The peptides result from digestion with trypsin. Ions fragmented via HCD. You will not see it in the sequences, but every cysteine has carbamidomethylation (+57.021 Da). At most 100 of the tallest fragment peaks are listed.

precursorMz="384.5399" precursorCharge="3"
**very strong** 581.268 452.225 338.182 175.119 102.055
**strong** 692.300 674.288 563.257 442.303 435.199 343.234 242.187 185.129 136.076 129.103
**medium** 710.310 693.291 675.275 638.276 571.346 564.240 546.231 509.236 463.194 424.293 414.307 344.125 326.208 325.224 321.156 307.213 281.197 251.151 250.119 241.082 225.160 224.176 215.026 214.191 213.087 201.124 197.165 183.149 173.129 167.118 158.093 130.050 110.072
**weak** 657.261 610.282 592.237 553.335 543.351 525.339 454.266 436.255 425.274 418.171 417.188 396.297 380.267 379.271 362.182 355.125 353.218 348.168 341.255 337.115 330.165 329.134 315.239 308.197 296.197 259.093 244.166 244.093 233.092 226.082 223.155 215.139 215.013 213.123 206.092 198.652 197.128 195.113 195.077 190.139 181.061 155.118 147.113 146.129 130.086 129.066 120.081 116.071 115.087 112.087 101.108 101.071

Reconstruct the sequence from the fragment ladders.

The precursor at m/z 384.5399 with charge 3+ has a neutral mass of 1150.598 Da.

y ions, from the C-terminus, starting at water plus a proton (19.018):
y1 175.119: +156.101 = R
y2 338.182: +163.063 = Y
y3 452.225: +114.043 = N
y4 581.268: +129.043 = E
y5 710.310: +129.042 = E
What remains between the final y ion and the whole peptide (MH+)? 441.30 = residues left unassigned

b series, N-terminal residue first, counted from a proton (1.007):
b2 242.187: +241.180 = perhaps K + L/I (order unknown)
b3 343.234: +101.047 = T
b4 442.303: +99.069 = V
b5 571.346: +129.043 = E

Partial sequence: <241.180>TVEENYR.

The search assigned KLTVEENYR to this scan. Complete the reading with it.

The gap of 241.180 is KL, calculated 241.179.
Its calculated mass is 1150.598 Da, and the precursor gives 1150.598.

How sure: very high
Annotation: {"y1": 175.119, "y2": 338.182, "y3": 452.225, "y4": 581.268, "y5": 710.310, "b2": 242.187, "b3": 343.234, "b4": 442.303, "b5": 571.346, "y1-NH3": 158.093, "y2-NH3": 321.156, "y3-NH3": 435.199, "y4-H2O": 563.257, "y4-NH3": 564.240, "y5-H2O": 692.300, "y5-NH3": 693.291, "b2-H2O": 224.176, "b2-NH3": 225.160, "b3-H2O": 325.224, "b3-NH3": 326.208, "b4-H2O": 424.293, "b4-NH3": 425.274, "b5-H2O": 553.335, "a1": 101.108, "a2": 214.191, "a3": 315.239, "a4": 414.307, "a5": 543.351, "internal TV-CO": 173.129, "internal LT-H2O": 197.128, "internal TV": 201.124, "internal LT": 215.139, "internal EN-H2O": 226.082, "internal EE-H2O": 241.082, "internal EN": 244.093, "internal EE": 259.093, "internal TVE": 330.165, "imm. E": 102.055, "imm. R-NH3": 112.087, "imm. Y": 136.076}